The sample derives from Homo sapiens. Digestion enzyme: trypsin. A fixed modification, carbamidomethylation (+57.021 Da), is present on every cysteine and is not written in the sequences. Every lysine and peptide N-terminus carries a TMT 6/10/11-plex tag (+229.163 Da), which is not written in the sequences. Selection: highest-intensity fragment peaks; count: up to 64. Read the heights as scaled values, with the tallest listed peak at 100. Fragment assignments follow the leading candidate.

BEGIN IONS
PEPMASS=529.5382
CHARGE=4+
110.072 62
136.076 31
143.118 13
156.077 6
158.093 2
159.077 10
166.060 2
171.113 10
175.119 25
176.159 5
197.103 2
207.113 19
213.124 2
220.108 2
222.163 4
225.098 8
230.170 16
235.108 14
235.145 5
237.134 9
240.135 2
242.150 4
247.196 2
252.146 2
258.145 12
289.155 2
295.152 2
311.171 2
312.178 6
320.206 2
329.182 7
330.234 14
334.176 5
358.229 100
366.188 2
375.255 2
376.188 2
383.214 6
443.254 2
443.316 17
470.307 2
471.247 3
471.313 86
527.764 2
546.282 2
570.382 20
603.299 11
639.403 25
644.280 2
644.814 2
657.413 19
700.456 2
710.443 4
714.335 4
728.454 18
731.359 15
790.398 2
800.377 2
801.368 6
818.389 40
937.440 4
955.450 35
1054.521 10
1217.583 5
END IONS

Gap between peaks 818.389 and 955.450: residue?
The step is 137.061; histidine (H) has residue mass 137.059 and matches it.

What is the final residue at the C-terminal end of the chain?
Arginine, written R.

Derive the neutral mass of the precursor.
Mass (neutral) 2114.124 Da, computed as (m/z − 1.00728) × 4.

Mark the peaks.
  175.119 y1
  312.178 y2
  383.214 y3
  546.282 y4
  603.299 y5
  731.359 y6
  818.389 y7
  955.450 y8
  1054.521 y9
  527.764 y9 2+
  1217.583 y10
  644.814 y11 2+
  358.229 b1
  471.313 b2
  570.382 b3
  657.413 b4
  728.454 b5
  158.093 y1-NH3
  295.152 y2-NH3
  714.335 y6-NH3
  800.377 y7-H2O
  801.368 y7-NH3
  937.440 y8-H2O
  639.403 b4-H2O
  710.443 b5-H2O
  330.234 a1
  443.316 a2
  700.456 a5
  143.118 int AV-CO
  159.077 int SA
  171.113 int AV
  197.103 int HS-CO
  207.113 int AY-CO
  225.098 int HS
  235.108 int AY
  237.134 int VH
  240.135 int VSA-H2O
  242.150 int AVA
  258.145 int VSA
  329.182 int SAVA
  334.176 int VAY
  110.072 imm H
  136.076 imm Y
  230.170 intact tag

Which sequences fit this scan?
QIVSAVAYVHSQGYAHR
Estimated probability: 99%

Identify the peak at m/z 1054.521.
The peak at m/z 1054.521 is assigned to y9, which represents the last 9 residues (VHSQGYAHR), charge 1+.